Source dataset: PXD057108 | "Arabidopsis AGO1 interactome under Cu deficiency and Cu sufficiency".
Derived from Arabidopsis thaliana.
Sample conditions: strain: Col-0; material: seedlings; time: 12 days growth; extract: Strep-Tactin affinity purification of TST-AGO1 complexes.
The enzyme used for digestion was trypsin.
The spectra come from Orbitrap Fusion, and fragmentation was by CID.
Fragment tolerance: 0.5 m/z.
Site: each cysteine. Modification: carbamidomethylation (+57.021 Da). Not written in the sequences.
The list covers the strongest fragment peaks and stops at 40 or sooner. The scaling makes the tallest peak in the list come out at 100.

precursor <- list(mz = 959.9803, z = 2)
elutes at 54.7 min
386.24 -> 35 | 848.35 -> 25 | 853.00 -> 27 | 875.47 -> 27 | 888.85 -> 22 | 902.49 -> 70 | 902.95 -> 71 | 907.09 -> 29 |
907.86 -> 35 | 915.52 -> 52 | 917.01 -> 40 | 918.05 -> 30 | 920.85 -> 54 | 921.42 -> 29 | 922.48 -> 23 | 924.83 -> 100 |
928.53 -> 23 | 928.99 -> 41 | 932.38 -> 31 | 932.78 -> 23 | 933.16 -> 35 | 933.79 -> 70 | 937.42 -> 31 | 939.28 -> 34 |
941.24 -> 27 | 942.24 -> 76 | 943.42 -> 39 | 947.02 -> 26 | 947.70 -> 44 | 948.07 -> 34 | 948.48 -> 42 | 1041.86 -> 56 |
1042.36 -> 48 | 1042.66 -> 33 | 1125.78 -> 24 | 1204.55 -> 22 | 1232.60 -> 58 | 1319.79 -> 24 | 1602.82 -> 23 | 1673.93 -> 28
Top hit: DVGRGDFQELDQIEAVK
Reliability: fairly confident, 90%
Molecular formula: C82H131N23O30; Theoretical neutral mass: 1917.9432 Da; Mass error: +1.5 ppm; Explained intensity: 21%; Bonds covered: 8 of 16; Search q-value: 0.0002
Interpreted peaks: y16++ (902.95), b11+ (1232.60), y8+ (915.52), b15+ (1673.93), y15++ (853.00), b8+ (875.47), y11+ (1319.79), b14+ (1602.82), a11+ (1204.55)